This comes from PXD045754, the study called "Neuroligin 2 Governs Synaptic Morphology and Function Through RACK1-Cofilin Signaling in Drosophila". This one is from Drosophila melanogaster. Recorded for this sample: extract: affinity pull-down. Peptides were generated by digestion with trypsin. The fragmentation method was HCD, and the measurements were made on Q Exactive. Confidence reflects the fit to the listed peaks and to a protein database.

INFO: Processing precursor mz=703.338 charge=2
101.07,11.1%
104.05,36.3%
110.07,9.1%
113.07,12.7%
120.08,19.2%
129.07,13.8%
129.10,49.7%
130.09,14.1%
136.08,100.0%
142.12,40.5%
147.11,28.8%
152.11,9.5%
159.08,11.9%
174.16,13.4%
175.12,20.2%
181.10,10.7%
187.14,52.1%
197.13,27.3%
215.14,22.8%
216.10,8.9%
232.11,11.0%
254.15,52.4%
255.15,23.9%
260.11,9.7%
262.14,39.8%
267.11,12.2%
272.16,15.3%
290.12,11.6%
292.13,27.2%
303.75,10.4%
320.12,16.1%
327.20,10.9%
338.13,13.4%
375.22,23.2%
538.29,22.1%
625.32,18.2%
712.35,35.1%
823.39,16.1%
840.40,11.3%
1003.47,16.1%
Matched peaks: 136.08 = immonium Y; 254.15 = b3-H2O; 187.14 = a2; 129.10 = y1-H2O; 262.14 = y2; 104.05 = immonium M; 712.35 = y6; 147.11 = y1; 197.13 = b2-H2O; 292.13 = YQ internal; 375.22 = y3; 215.14 = b2; 538.29 = y4; 625.32 = y5; 1003.47 = y8; 320.12 = SSY-H2O internal; 823.39 = y7-NH3; 272.16 = b3; 130.09 = y1-NH3; 338.13 = SSY internal; 159.08 = TG internal; 290.12 = TGM internal; 840.40 = y7; 101.07 = immonium Q; 216.10 = QS internal
Shortlist:
1) ITGMYQSSYLDK: 99%
PTMs: none
Explained intensity: 75%
Bond coverage: 10 of 11
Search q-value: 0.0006
Measured neutral mass: 1404.661 Da